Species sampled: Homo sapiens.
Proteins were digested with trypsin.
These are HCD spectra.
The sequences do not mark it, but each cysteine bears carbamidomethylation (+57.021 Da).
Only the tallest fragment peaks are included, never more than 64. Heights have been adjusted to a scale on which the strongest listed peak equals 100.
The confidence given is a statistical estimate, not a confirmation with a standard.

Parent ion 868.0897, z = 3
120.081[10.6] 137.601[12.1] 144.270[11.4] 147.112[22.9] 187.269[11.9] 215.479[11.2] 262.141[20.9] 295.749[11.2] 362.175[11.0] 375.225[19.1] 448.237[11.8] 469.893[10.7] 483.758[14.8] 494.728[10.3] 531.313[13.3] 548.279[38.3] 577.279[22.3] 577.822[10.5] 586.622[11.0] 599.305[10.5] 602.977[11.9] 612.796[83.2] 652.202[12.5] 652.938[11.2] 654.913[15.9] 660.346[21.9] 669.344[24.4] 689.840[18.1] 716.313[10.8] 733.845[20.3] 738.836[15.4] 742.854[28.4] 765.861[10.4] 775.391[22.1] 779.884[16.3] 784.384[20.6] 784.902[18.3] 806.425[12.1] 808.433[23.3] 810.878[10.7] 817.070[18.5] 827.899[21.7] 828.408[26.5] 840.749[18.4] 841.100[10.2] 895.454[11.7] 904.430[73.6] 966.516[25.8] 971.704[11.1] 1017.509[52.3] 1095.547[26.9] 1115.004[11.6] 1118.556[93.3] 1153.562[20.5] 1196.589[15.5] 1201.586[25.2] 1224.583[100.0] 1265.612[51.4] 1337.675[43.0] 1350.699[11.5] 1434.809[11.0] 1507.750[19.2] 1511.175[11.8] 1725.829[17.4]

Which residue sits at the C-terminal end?
Lysine, written K.

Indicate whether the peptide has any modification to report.
Yes, the peptide has oxidation on M14.

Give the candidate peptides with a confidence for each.
APEGRSPLSAEELM(+15.99)TIEDEGVLDK (high)

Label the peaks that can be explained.
- y1, 147.112
- y2, 262.141
- LM(+15.99)T internal, 362.175
- y3, 375.225
- b9++, 448.237
- b10++, 483.758
- y5, 531.313
- b11++, 548.279
- b12++, 612.796
- y6, 660.346
- b13++, 669.344
- y12++, 689.840
- b14-H2O++, 733.845
- b14++, 742.854
- y7, 775.391
- b15-H2O++, 784.384
- b8, 808.433
- b9, 895.454
- y8, 904.430
- b10, 966.516
- y9, 1017.509
- b11, 1095.547
- y10, 1118.556
- a12, 1196.589
- b12, 1224.583
- y11, 1265.612
- b13, 1337.675

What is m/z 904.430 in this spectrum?
The signal at m/z 904.430 corresponds to y8, namely the last 8 residues (EDEGVLDK), charge 1+.

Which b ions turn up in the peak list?
b8, b9, b10, b11, b12, b13 and b14.

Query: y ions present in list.
y1, y2, y3, y5, y6, y7, y8, y9, y10, y11 and y12.

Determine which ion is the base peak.
m/z 1224.583 is due to b12, that is, the first 12 residues (APEGRSPLSAEE), charge 1+.